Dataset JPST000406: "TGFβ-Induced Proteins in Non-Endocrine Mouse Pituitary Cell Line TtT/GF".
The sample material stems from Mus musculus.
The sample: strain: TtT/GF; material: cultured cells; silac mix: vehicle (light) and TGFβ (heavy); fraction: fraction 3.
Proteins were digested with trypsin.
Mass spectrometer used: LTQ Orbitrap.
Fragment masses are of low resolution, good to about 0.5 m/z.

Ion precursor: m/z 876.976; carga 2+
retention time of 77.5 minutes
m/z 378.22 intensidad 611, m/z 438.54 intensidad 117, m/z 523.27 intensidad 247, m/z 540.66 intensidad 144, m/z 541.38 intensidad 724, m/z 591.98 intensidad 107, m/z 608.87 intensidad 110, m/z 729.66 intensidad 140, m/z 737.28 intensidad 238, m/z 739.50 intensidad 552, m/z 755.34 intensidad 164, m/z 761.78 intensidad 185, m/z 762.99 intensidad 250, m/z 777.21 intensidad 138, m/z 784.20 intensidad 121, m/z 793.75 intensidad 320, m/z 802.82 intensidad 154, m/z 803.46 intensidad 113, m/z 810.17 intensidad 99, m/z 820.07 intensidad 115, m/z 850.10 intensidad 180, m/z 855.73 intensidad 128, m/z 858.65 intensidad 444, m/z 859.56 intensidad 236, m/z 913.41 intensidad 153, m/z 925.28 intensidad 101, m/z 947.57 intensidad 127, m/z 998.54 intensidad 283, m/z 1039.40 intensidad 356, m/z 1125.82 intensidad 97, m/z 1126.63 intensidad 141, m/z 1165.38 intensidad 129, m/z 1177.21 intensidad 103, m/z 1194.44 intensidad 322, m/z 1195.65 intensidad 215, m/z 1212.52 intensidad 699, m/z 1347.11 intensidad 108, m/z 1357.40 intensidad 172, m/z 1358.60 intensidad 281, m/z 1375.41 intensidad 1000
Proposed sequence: ITADLLSNGIDVYPQK[Label:13C(6)] (90%)
Molecular formula: C72[13C]6H127N19O26; Theoretical neutral mass: 1751.9401 Da; Bonds covered: 6 of 15; Protein's organism: Mus musculus; Precursor neutral mass: 1751.937 Da
Peaks accounted for: 378.22 y3 +PQK[Label:13C(6)] | 541.38 y4 +Y | 755.34 y6 +DV | 925.28 y8 +GI | 1039.40 y9 +N | 1126.63 y10 +S | 998.54 b10 | 1212.52 b12 +DV | 1375.41 b13 +Y | 523.27 y4-H2O | 737.28 y6-H2O | 1358.60 b13-NH3